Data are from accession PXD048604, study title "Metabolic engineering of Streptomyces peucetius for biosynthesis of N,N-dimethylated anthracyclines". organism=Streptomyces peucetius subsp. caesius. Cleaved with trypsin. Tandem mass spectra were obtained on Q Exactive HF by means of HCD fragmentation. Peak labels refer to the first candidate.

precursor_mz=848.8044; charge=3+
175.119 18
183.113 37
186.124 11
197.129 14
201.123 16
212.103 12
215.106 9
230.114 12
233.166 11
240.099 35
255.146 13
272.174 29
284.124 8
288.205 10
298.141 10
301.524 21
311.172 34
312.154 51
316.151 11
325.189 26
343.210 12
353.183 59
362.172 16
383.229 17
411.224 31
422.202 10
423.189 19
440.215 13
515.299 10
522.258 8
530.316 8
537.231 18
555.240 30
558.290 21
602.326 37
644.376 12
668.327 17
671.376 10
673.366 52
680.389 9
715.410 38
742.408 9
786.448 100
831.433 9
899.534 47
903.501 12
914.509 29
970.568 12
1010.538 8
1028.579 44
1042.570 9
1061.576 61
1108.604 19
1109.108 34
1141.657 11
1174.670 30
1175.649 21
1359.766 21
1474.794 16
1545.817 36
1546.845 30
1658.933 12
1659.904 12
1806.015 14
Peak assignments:
| m/z | ion |
|---|---|
| 175.12 | y1 |
| 272.17 | y2 |
| 343.21 | y3 |
| 515.30 | y5 |
| 602.33 | y6 |
| 673.37 | y7 |
| 786.45 | y8 |
| 914.51 | y9 |
| 1061.58 | y10 |
| 1174.67 | y11 |
| 1359.77 | y12 |
| 680.39 | y12 2+ |
| 1474.79 | y13 |
| 1545.82 | y14 |
| 1658.93 | y15 |
| 1806.02 | y16 |
| 903.50 | y16 2+ |
| 1010.54 | y18 2+ |
| 1108.60 | y20 2+ |
| 201.12 | b2 |
| 742.41 | b13 2+ |
| 255.15 | y2-NH3 |
| 671.38 | y12-H2O 2+ |
| 183.11 | b2-H2O |
| 311.17 | b3-H2O |
| 312.15 | b3-NH3 |
| 197.13 | int PV |
| 212.10 | int TQ-H2O |
| 230.11 | int TQ |
| 325.19 | int QPV |
| 362.17 | int DVF |
| 411.22 | int PVDV |
| 440.22 | int QPVD |
| 558.29 | int PVDVF |
| 1109.11 | y20 2+ M+1 |
Putative IDs:
1) VTQPVDVFIADK[Carbamidomethyl]LFQLASTAAPR - fairly high, 90%
Precursor mass error: +6.5 ppm
Bond coverage: 18 of 22
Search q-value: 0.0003
From protein: 2-C-methyl-D-erythritol 4-phosphate cytidylyltransferase (ispD, A0ABY6I547)
Neutral mass: 2543.391 Da
Order not shown by the fragments: V1-T2, P4-V5, D6-V7, T19-A20